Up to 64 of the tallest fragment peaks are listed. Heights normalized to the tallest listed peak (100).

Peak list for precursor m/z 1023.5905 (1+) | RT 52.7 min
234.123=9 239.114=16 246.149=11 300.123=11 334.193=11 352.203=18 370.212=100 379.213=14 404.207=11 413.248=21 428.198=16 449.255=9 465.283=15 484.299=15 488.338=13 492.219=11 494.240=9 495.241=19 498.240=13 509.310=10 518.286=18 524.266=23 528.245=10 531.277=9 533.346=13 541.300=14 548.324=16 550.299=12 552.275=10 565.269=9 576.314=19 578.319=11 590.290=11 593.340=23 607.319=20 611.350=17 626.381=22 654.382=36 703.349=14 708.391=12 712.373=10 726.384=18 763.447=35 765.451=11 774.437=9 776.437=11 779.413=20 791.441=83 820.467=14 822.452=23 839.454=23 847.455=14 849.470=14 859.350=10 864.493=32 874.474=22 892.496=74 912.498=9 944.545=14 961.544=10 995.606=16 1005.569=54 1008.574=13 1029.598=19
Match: ALLDQLHTL (99%)
Modified residues: none | Monoisotopic mass: 1022.5760 Da | Share of listed intensity explained: 57% | Cleavages seen: 7 of 8
Peak assignments: 239.11 (int. HT), 352.20 (y3-H2O), 370.21 (y3), 379.21 (int. QLH), 413.25 (b4), 465.28 (y4-H2O), 494.24 (int. DQLH), 524.27 (b5-NH3), 541.30 (b5), 593.34 (y5-H2O), 611.35 (y5), 626.38 (a6), 654.38 (b6), 726.38 (y6), 763.45 (a7), 774.44 (b7-NH3), 791.44 (b7), 822.45 (y7-NH3), 839.45 (y7), 864.49 (a8), 874.47 (b8-H2O), 892.50 (b8), 1005.57 (prec-H2O)

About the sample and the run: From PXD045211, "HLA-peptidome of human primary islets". Taxon: Homo sapiens. The sample: material: pancreatic islets; clinical group: non-diabetic donor; treatment: none (untreated); extract: HLA class I-bound peptides (W6/32 immunoprecipitation). No digest: the peptides were measured without adding a protease. Mass spectrometer used: timsTOF SCP.